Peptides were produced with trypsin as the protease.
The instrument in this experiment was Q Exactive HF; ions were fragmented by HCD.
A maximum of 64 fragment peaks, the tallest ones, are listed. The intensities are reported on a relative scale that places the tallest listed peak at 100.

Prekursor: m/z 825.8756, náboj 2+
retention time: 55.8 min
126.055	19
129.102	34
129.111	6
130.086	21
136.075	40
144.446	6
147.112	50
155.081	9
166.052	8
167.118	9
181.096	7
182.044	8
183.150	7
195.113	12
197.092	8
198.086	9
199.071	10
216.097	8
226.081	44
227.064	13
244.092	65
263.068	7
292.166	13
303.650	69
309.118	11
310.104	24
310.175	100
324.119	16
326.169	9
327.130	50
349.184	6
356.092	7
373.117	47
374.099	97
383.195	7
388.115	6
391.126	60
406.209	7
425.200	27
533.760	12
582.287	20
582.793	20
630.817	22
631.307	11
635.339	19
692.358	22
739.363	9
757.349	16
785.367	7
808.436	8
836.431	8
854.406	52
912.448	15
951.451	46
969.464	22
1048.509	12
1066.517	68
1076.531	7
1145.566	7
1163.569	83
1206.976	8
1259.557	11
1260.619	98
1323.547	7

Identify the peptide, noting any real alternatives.
1. QDM[Oxidation]PPPGGYGPIDYK: very strong

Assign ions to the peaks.
147.11 (y1), 310.18 (y2), 425.20 (y3), 635.34 (y5), 692.36 (y6), 912.45 (y8), 969.46 (y9), 1066.52 (y10), 533.76 (y10 2+), 1163.57 (y11), 582.29 (y11 2+), 1260.62 (y12), 630.82 (y12 2+), 244.09 (b2), 391.13 (b3), 129.10 (y1-H2O), 130.09 (y1-NH3), 292.17 (y2-H2O), 951.45 (y9-H2O), 1048.51 (y10-H2O), 1145.57 (y11-H2O), 226.08 (b2-H2O), 227.06 (b2-NH3), 327.13 (b3-CH4SO), 373.12 (b3-H2O), 374.10 (b3-NH3), 216.10 (a2), 155.08 (int PG), 167.12 (int PP-CO), 195.11 (int PP), 263.07 (int DM[Oxidation]), 326.17 (int PID), 349.18 (int PPPG), 406.21 (int PPPGG), 136.08 (imm(Y)), 582.79 (y11 2+ isotope)

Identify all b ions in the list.
b2 and b3.

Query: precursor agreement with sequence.
Calculation gives m/z 825.8771, hence an error of -1.8 ppm.